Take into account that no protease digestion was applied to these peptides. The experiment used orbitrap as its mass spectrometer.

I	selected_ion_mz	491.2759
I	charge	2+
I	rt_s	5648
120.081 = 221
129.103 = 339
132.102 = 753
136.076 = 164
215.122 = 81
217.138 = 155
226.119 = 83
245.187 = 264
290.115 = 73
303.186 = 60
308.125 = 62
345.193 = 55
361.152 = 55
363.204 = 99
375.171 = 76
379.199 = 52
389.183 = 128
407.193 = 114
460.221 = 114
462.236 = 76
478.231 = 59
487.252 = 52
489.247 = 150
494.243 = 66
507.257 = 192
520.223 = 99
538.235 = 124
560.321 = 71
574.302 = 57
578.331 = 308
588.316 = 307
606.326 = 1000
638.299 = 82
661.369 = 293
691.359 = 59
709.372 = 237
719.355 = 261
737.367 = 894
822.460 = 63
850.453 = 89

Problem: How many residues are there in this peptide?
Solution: A total of 9 residues.

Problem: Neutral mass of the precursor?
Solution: 980.537 Da; that is (m/z − 1.00728) times 2.

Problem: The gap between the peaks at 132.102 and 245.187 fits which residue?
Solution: gap=113.085; residue=leucine or isoleucine (L/I); residue mass=113.084

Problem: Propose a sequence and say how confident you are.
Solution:
#1 KAYGSVMIL	almost certain

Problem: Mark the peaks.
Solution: y1 (132.102); imm(Y) (136.076); y2 (245.187); int(YGS-H2O) (290.115); int(YGS) (308.125); b3-H2O (345.193); b3 (363.204); int(GSVM) (375.171); int(YGSV) (407.193); b5-H2O (489.247); b5 (507.257); a6 (578.331); b6-H2O (588.316); b6 (606.326); a7 (709.372); b7-H2O (719.355); b7 (737.367); a8 (822.460); b8 (850.453)